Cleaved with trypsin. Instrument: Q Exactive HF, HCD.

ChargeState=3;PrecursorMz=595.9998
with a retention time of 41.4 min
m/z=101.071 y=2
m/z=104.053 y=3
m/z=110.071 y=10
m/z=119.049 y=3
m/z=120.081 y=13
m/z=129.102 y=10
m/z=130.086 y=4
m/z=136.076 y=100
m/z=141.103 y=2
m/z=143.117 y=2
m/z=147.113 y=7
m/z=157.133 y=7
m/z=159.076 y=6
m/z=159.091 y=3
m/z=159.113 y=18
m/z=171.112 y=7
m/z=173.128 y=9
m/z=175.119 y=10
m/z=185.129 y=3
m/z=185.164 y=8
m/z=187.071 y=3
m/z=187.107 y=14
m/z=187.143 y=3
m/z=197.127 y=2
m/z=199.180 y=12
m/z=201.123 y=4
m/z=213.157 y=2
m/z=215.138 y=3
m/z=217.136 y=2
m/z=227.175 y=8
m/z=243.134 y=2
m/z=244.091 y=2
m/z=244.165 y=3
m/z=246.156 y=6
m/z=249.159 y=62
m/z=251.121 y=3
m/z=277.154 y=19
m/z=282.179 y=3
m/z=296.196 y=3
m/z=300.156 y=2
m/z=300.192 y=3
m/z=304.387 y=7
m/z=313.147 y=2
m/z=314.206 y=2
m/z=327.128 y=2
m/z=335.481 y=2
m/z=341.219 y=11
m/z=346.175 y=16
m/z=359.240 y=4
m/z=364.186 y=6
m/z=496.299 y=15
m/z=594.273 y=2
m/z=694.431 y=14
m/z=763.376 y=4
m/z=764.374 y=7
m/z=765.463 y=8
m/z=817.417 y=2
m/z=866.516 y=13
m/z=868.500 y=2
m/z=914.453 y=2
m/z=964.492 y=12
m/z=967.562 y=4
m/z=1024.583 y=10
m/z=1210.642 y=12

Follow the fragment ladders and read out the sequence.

From precursor m/z 595.9998 and charge 3+, the neutral mass comes to 1784.978 Da.

For the y series, read from the C-terminus and start from water plus a proton (19.018):
y1 175.119: +156.101 = R
y2 246.156: +71.037 = A
y3 359.240: +113.084 = L/I
y4 496.299: +137.059 = H
y6 694.431: +198.132 = perhaps V + V
y7 765.463: +71.032 = A
y8 866.516: +101.053 = T
y9 967.562: +101.046 = T
y10 1024.583: +57.021 = G
y12 1210.642: +186.059 = a gap that could be A + D, or E + G
Remaining mass between the last y ion and MH+: 575.34 = a gap that this step does not resolve

b series, N-terminal end first, starting from the mass of a proton (1.007):
b2 277.154: +276.147 = a gap that could be L/I + Y
b3 364.186: +87.032 = S

b 364.186 plus y 1210.642 differs from the neutral mass plus two protons by 212.16 = a gap that could be L/I + V

Result: (276.147 Da)S(212.16 Da)(186.059 Da)GTTA(198.132 Da)HLAR, incomplete where a mass is shown. Leu and Ile weigh the same, so both are written L.

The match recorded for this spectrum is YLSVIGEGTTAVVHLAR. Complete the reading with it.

YL weighs 276.147, for the gap of 276.147.
VI weighs 212.152, for the gap of 212.16.
GE weighs 186.064, for the gap of 186.059.
VV weighs 198.137, for the gap of 198.132.
The whole peptide comes to 1784.978 Da, against 1784.978 measured.

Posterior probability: 0.99
Fragment ions: {"175.119": "y1", "246.156": "y2", "359.240": "y3", "496.299": "y4", "694.431": "y6", "765.463": "y7", "866.516": "y8", "967.562": "y9", "1024.583": "y10", "1210.642": "y12", "277.154": "b2", "364.186": "b3", "346.175": "b3-18", "249.159": "a2", "143.117": "internal IG-28", "157.133": "internal LA-28", "159.076": "internal GT", "159.113": "internal SV-28", "171.112": "internal IG", "173.128": "internal LS-28", "185.129": "internal LA", "185.164": "internal VI-28", "187.071": "internal GE", "187.107": "internal SV", "201.123": "internal LS", "213.157": "internal VI", "244.091": "internal GEG", "282.179": "internal LSV-18", "300.156": "internal IGE", "300.192": "internal LSV", "110.071": "imm(H)", "136.076": "imm(Y)"}